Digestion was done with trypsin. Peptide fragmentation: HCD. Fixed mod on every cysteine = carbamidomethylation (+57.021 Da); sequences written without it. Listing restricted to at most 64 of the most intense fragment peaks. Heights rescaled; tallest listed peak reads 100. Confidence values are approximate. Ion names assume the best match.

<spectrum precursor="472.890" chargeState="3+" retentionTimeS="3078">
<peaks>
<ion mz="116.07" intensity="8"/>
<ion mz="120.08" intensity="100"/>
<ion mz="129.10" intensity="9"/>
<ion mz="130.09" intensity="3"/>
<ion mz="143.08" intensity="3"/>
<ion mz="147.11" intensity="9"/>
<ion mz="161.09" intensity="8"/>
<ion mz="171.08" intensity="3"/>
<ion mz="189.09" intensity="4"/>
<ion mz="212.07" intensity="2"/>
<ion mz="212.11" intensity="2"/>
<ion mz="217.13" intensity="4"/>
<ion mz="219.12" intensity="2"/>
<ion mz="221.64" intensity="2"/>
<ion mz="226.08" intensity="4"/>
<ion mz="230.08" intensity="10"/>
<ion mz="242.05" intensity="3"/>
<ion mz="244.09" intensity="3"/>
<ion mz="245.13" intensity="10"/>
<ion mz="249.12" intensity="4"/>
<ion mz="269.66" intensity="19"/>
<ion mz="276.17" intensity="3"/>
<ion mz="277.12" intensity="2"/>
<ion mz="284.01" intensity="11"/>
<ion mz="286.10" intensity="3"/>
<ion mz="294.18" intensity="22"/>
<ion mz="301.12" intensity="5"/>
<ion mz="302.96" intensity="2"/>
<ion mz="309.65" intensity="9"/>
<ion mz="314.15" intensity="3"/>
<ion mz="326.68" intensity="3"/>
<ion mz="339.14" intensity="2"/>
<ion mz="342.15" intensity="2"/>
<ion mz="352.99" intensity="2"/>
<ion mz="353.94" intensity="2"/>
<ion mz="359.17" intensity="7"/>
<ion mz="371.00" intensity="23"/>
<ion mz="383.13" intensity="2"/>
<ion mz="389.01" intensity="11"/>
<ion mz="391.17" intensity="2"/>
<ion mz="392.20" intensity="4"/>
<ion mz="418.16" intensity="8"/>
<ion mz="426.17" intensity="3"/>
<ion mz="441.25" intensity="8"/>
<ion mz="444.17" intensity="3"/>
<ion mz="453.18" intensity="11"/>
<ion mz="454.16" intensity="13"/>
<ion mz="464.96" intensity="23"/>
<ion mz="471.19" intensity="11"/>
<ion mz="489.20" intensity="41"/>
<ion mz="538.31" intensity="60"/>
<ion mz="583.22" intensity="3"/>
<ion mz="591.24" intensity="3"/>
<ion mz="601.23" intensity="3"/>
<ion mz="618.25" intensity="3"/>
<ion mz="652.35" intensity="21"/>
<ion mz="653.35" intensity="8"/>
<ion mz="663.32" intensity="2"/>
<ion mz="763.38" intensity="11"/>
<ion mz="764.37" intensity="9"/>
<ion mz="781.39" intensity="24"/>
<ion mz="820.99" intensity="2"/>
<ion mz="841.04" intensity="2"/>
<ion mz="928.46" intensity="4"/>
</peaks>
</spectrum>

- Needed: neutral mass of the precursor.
  Using (m/z − 1.00728) × 3, the mass is 1415.648 Da.

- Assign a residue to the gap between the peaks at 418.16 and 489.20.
  The gap comes to 71.04. The residue that fits is alanine (A), residue mass 71.04.

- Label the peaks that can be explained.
  147.11,y1 +K
294.18,y2 +F
441.25,y3 +F
538.31,y4 +P
269.66,y4++
652.35,y5 +N
326.68,y5++
928.46,y7 +FE
189.09,b2 +ST
418.16,b4 +DN
489.20,b5 +A
129.10,y1-H2O
130.09,y1-NH3
276.17,y2-H2O
763.38,y6-H2O
764.37,y6-NH3
171.08,b2-H2O
286.10,b3-H2O
471.19,b5-H2O
618.25,b6-H2O
161.09,a2
212.11,internal-NP
217.13,internal-PF-CO
219.12,internal-AF
226.08,internal-EN-H2O
230.08,internal-DN
244.09,internal-EN
245.13,internal-PF
249.12,internal-FE-CO
277.12,internal-FE
301.12,internal-DNA
359.17,internal-NPF
392.20,internal-PFF
120.08,imm. F

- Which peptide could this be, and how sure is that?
  STDNAFENPFFK
Confidence in the match: high

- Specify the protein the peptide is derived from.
  Disabled homolog 2 (DAB2, P98082), residues 729 to 740.